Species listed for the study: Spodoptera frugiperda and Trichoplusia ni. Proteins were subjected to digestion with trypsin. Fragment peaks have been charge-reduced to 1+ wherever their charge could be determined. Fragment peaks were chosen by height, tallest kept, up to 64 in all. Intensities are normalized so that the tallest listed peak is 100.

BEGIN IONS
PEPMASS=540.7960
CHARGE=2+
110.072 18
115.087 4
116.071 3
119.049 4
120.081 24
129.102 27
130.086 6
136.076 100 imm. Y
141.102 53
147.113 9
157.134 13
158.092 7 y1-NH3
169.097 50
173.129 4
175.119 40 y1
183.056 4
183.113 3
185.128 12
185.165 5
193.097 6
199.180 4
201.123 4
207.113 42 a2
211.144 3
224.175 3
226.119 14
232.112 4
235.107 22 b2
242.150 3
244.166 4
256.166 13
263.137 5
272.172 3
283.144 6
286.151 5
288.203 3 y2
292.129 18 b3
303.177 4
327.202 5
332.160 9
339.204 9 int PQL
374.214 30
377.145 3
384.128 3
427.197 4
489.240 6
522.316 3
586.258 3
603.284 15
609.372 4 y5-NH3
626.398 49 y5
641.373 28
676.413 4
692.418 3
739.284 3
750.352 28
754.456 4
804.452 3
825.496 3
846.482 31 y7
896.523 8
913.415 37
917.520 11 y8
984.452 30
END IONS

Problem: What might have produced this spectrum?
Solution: YAGYPQLLR
Match confidence: 99%

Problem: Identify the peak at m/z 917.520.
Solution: m/z 917.520 represents y8, namely the last 8 residues (AGYPQLLR), charge 1+.